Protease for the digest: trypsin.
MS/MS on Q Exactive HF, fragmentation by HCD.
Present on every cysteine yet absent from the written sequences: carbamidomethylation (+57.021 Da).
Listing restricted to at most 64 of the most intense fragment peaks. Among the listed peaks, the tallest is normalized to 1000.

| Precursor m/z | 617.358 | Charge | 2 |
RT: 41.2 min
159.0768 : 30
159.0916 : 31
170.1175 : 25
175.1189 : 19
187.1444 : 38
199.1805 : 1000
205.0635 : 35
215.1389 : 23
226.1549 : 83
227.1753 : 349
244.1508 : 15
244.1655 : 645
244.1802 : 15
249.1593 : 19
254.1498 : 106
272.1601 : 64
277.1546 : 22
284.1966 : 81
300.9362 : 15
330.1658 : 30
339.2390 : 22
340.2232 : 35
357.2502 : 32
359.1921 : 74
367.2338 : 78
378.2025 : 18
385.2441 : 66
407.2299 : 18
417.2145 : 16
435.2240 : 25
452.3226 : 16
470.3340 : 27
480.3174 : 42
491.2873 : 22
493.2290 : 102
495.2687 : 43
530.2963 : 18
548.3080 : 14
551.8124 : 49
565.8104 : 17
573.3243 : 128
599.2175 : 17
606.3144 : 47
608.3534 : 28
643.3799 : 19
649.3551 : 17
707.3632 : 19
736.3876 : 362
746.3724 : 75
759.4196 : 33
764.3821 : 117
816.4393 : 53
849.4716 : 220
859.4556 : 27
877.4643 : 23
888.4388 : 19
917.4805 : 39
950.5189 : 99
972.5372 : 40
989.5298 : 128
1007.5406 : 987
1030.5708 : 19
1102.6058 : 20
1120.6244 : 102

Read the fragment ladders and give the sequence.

Precursor (2+) at m/z 617.358: neutral mass 1232.701 Da.

Take water plus a proton (19.018) as the start and read the y series from the C-terminus:
y2 244.1655: +225.1477 = a gap that could be K + P
y3 359.1921: +115.0266 = D
y ion 573.3243: +214.1322 = a gap that could be L/I + T
y ion 736.3876: +163.0633 = Y
y ion 849.4716: +113.0840 = L/I
y ion 950.5189: +101.0473 = T
y ion 1007.5406: +57.0217 = G
y ion 1120.6244: +113.0838 = L/I
From the last y ion to the intact peptide (MH+): 113.08 = L/I

The b-ion series, read from the N-terminus, with a start of 1.007 (one proton):
b2 227.1753: +226.1680 = a gap consistent with L/I + L/I
b3 284.1966: +57.0213 = G
b4 385.2441: +101.0475 = T

Putting the steps together: LLGTLY[214.1322]D[225.1477]. This is not a full sequence. Each L may be isoleucine.

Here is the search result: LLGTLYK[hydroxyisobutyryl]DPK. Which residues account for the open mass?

214.1322 = K[hydroxyisobutyryl] (calculated 214.132)
225.1477 = PK (calculated 225.148)
Calculated mass 1232.702 Da; observed 1232.701 Da.

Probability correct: 90%
Labelled peaks: int GT 159.0768, int TL-CO 187.1444, a2 199.1805, int TL 215.1389, y2-H2O 226.1549, b2 227.1753, y2 244.1655, int LY-CO 249.1593, int LGT-H2O 254.1498, int LGT 272.1601, int LY 277.1546, b3 284.1966, int K[hydroxyisobutyryl]D 330.1658, a4 357.2502, y3 359.1921, b4-H2O 367.2338, int YK[hydroxyisobutyryl] 378.2025, b4 385.2441, int GTLY 435.2240, b5-H2O 480.3174, int LYK[hydroxyisobutyryl] 491.2873, int YK[hydroxyisobutyryl]D 493.2290, y8-H2O^2 495.2687, y9-H2O^2 551.8124, y4 573.3243, int LYK[hydroxyisobutyryl]D 606.3144, prec-H2O^2 608.3534, b6-H2O 643.3799, y5 736.3876, y6 849.4716, y7 950.5189, b8-H2O 972.5372, y8-H2O 989.5298, y8 1007.5406, y9-H2O 1102.6058, y9 1120.6244